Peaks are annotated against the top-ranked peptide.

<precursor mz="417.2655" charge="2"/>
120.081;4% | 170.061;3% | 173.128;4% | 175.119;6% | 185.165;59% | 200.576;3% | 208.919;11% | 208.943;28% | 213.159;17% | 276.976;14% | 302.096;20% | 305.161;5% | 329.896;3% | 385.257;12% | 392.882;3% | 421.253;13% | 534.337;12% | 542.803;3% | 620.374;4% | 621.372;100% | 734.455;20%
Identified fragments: y1 = 175.12 | y3 = 421.25 | y4 = 534.34 | y5 = 621.37 | y6 = 734.46 | b2 = 213.16 | y2-NH3 = 305.16 | a2 = 185.17 | imm. F = 120.08
Possible peptides:
  VLSLVFR (prob. 0.99)
Mods: none
Elemental formula: C40H68N10O9
Monoisotopic mass: 832.5171 Da
Error: -0.8 ppm
Cleavages seen: 5 of 6
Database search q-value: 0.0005
Source protein: Subtilisin-like protease SBT2.1 (SBT2.1, Q9SA75)
Location: 791-797
Species: Arabidopsis thaliana

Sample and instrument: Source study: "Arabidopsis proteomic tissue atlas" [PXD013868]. Species sampled: Arabidopsis thaliana. Conditions of this sample: strain: Columbia-0; genotype: wild type. Proteolysis: trypsin. Instrument: Q Exactive HF (fragmentation by HCD).